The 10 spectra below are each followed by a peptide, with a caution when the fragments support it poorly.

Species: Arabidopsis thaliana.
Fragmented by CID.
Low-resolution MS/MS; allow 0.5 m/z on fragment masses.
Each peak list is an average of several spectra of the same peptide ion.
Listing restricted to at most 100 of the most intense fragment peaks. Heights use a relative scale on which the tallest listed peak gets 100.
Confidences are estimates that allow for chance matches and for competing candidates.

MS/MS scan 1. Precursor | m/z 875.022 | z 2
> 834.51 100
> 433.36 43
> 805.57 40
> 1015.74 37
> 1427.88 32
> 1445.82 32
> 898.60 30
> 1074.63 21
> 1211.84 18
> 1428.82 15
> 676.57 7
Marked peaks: y7 1015.74 | b1 +(itraq8)-Q 433.36 | b9 1211.84
Top candidate: (itraq8)-QTEAVPPIASK(itraq8) (confidence 0.90)

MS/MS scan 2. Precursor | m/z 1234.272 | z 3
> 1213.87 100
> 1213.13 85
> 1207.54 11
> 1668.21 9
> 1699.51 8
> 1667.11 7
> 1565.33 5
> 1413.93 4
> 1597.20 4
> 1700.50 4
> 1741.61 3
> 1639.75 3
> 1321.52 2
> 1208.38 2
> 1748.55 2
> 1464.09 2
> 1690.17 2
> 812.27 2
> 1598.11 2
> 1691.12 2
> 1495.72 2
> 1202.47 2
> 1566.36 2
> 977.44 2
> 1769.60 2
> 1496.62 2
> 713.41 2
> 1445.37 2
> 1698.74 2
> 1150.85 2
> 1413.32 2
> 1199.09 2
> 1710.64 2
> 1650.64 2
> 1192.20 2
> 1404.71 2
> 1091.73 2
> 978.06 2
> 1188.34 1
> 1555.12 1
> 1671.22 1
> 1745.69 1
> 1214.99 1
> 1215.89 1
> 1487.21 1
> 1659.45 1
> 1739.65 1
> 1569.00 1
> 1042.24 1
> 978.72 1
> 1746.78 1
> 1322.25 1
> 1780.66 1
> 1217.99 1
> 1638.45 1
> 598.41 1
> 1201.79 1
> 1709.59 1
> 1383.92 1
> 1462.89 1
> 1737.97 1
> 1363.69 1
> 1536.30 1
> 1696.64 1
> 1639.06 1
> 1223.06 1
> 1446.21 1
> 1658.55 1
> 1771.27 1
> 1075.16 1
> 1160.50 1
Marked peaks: y24^2 1321.52 | y29^2 1597.20 | b5 812.27
Top candidate: (itraq8)-GFGFVTM(ox)STAAEVEAAAQQFNGYEFEGRPLR (confidence 0.90)

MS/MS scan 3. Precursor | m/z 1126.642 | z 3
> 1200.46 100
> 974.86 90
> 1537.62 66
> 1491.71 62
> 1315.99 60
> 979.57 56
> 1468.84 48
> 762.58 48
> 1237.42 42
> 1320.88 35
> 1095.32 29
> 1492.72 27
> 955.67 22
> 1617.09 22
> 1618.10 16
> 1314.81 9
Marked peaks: y6 979.57 | y16^2 955.67 | b10 1468.84 | b15^2 974.86 | b20^2 1200.46 | b22^2 +AC(cam) 1315.99
Top candidate: (itraq8)-VLEFISDFGRPTAPLPAAIVAC(cam)VPTK(itraq8) (confidence 0.60)

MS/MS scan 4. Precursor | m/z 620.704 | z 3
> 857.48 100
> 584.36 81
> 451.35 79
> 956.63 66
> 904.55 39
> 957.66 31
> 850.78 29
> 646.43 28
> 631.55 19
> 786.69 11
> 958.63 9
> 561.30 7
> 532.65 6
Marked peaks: y1 +K(itraq8) 451.35 | y5 904.55 | b6 857.48 | b7 +V 956.63 | b7 13C 957.66
Top candidate: (itraq8)-AASLPIVVC(cam)HGK(itraq8) (confidence 0.90)

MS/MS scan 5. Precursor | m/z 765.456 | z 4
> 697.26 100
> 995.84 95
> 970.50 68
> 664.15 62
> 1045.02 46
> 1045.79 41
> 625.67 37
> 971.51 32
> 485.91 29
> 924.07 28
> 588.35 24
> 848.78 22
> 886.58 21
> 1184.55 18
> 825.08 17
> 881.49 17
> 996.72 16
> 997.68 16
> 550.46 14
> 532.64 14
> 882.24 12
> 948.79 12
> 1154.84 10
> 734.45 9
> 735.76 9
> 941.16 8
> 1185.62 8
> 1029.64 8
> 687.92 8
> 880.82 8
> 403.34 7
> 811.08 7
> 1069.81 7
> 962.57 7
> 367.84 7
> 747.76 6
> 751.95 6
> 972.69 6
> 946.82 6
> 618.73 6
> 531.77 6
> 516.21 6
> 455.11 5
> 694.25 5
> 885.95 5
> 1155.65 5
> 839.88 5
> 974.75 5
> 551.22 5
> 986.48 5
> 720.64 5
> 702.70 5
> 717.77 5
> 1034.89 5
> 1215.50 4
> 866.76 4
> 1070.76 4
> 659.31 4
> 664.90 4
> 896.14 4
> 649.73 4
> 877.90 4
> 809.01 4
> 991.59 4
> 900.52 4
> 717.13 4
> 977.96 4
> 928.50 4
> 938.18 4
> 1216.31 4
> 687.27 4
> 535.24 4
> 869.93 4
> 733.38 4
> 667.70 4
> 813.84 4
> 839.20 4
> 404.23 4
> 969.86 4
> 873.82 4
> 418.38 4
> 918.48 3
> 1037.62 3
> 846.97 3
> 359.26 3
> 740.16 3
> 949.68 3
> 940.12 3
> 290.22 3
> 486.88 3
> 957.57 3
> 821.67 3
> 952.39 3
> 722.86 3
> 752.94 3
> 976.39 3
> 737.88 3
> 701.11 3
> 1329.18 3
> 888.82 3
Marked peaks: y2 +DR 290.22 | y3 +I 403.34 | y4 +L 516.21 | y8 970.50 | y8^2 485.91 | y10 +DV 1184.55 | b1 +(itraq8)-L 418.38 | b4^2 +NVK(itraq8) 532.64 | b9^2 825.08 | b12^2 +LLD 995.84 | b13^2 +V 1045.02 | y16-H2O^2 941.16 | b10^2 or y20^3 881.49 | y8 13C 971.51 | y10 13C 1185.62
Top candidate: (itraq8)-LNVK(itraq8)PDIFILLDVPDEILIDR (confidence 0.99)

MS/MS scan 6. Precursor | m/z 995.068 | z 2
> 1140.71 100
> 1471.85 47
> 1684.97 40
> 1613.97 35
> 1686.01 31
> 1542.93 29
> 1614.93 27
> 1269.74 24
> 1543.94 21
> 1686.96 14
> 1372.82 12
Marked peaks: y12 1140.71 | y13 +E 1269.74 | y15 +TT 1471.85 | y16 +A 1542.93 | y17 +A 1613.97 | b11 1372.82 | y16 13C 1543.94 | y17 13C 1614.93
Top candidate: (itraq8)-AAATTEPLTVLVTGAGGR (confidence 0.90)

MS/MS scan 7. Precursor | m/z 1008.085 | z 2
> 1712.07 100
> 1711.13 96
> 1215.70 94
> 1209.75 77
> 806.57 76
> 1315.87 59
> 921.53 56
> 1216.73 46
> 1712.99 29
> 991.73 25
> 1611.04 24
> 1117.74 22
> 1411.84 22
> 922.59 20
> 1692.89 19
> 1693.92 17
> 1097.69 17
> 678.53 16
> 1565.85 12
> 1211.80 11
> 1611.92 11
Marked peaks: y8 1209.75 | b5 806.57 | b9 1215.70 | b9 13C 1216.73
Top candidate: (itraq8)-TTVAENPVVVYSK(itraq8) (confidence 0.60)

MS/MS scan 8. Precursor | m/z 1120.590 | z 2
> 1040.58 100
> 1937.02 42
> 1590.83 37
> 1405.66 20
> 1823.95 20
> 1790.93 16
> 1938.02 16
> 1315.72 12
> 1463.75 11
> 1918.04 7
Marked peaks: y9 1315.72 | b7 1040.58 | b10 +SFM 1405.66
Top candidate: (itraq8)-LSGSEFDSFMAIAEK(itraq8) (confidence 0.60)

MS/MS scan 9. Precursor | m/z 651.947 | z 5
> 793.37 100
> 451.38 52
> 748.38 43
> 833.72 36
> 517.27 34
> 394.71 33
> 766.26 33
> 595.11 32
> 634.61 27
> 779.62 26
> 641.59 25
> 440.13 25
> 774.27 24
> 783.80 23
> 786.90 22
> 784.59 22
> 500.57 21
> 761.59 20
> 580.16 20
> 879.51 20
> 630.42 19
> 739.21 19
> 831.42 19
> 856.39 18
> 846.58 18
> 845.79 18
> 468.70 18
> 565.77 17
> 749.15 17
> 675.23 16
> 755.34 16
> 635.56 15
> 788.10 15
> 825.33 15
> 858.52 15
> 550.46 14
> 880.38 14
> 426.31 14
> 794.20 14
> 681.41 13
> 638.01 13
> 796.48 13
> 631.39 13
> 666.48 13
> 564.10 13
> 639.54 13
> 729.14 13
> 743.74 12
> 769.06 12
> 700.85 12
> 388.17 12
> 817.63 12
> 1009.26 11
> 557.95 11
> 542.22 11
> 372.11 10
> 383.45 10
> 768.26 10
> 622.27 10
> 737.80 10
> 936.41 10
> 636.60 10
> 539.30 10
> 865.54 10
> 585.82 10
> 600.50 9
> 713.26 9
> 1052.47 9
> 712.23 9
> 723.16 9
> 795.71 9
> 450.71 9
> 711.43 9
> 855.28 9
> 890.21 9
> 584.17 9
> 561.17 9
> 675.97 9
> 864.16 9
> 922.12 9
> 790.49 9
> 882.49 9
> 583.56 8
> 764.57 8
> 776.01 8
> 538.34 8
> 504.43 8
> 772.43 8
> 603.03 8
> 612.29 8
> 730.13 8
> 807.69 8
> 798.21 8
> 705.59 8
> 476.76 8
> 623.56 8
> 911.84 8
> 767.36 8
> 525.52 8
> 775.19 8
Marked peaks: y3 +NVR 388.17 | y4 +E 517.27 | y5 +L 630.42 | y7 +LL 856.39 | y14^2 748.38 | y16^2 +VA 833.72 | y17^2 +L 890.21 | b4 766.26 | b5 +I 879.51 | b6 +G 936.41 | b4 13C 767.36 | b5 13C 880.38
Top candidate: (itraq8)-ADDC(cam)IGPEVESLVASLPEGGVLLLENVR (confidence 0.90)

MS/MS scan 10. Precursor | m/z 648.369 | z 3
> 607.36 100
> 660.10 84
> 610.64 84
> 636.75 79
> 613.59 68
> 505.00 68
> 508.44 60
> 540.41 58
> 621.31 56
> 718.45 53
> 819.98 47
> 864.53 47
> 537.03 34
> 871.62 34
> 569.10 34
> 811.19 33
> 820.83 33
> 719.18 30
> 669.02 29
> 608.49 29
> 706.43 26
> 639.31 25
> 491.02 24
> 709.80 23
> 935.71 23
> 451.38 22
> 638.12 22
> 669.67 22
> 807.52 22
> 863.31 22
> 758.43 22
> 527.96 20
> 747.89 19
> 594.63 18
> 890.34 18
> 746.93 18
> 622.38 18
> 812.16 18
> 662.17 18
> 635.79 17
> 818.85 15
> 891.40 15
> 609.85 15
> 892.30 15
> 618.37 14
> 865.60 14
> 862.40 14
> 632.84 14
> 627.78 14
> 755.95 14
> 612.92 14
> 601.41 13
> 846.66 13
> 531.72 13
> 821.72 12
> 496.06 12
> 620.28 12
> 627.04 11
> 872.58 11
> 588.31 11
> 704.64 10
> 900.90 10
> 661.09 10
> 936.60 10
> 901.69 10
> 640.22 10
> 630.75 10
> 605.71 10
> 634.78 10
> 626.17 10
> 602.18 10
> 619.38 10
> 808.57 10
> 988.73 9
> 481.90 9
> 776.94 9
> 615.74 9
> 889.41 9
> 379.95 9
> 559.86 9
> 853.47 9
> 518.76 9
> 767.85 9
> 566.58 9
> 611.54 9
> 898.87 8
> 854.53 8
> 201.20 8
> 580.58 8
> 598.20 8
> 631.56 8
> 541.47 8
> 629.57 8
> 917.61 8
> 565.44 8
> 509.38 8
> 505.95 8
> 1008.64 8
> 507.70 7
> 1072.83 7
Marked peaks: y1 +K(itraq8) 451.38 | y2 +G 508.44 | y3 +V 607.36 | y4 +V 706.43 | y5 +T 807.52 | y6 +G 864.53 | y8 +HA 1072.83 | y8^2 537.03 | y10^2 +HI 662.17 | y12^2 +GD 747.89 | b4 621.31 | b5 +H 758.43 | b7 +IH 1008.64 | b7^2 505.00 | b8^2 +A 540.41 | b9^2 +G 569.10 | b11^2 +TV 669.02 | b12^2 +V 718.45 | b13^2 +G 746.93 | b6-H2O 853.47 | y2 13C 509.38 | y3 13C 608.49 | b4 13C 622.38 | y5 13C 808.57 | y6 13C 865.60
Top candidate: (itraq8)-SGGDHIHAGTVVGK(itraq8) (confidence 0.99)